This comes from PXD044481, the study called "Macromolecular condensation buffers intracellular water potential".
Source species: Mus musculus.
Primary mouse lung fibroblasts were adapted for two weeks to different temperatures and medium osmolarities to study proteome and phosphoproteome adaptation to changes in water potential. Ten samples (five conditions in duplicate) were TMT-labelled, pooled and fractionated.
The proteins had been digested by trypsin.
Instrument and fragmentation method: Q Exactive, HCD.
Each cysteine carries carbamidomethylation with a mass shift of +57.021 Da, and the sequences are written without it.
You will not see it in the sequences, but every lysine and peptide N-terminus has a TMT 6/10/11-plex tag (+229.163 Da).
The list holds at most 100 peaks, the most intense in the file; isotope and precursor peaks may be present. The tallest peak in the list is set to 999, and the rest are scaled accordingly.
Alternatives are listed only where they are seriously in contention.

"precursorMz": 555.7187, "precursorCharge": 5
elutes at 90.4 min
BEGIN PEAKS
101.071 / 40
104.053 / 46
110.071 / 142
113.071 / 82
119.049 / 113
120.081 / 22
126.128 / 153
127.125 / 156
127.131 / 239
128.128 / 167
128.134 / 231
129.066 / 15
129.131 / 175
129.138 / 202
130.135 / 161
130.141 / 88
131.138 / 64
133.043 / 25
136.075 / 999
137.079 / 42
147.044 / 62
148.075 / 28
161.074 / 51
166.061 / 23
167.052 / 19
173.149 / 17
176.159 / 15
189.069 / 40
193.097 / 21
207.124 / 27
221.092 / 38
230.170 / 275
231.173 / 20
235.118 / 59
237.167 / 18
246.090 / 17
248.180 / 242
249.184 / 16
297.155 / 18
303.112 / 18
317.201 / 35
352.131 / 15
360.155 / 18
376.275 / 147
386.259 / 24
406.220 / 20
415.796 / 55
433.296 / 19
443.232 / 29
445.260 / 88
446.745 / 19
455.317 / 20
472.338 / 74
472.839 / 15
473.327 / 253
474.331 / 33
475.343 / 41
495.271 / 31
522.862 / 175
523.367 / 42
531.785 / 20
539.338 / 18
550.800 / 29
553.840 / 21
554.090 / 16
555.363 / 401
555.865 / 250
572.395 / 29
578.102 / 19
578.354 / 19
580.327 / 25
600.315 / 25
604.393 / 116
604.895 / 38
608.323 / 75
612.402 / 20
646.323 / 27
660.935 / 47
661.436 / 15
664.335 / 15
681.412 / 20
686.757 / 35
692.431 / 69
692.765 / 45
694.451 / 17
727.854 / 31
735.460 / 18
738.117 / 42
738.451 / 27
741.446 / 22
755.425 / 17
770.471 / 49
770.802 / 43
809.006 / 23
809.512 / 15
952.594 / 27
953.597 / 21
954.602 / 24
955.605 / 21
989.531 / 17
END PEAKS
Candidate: YGMNPHQTPAQLYTLKPK [0.99]
Calculated monoisotopic mass: 2773.5558 Da; Cleavages seen: 8 of 17; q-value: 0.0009; Organism: Mus musculus; Neutral mass: 2773.557 Da
Fragment annotation: 101.071 is imm. Q, 104.053 is imm. M, 110.071 is imm. H, 126.128 is reporter, 127.125 is reporter, 127.131 is reporter, 128.128 is reporter, 128.134 is reporter, 129.131 is reporter, 129.138 is reporter, 130.135 is reporter, 130.141 is reporter, 131.138 is reporter, 136.075 is imm. Y, 137.079 is imm. Y iso1, 161.074 is int(GM-CO), 189.069 is int(GM), 207.124 is int(PH-CO), 230.170 is whole tag, 231.173 is whole tag iso1, 235.118 is int(PH), 237.167 is y2++, 246.090 is int(MN), 297.155 is int(PAQ), 303.112 is int(GMN), 376.275 is y1, 415.796 is y3++, 455.317 is y2-H2O, 472.338 is y4++, 472.839 is y4++ iso1, 473.327 is y2, 474.331 is y2 iso1, 522.862 is y5++, 523.367 is y5++ iso1, 572.395 is int(TLK), 604.393 is y6++, 604.895 is y6++ iso1, 660.935 is y7++, 661.436 is y7++ iso1, 727.854 is b11++, 735.460 is int(YTLK), 809.006 is y10++, 809.512 is y10++ iso1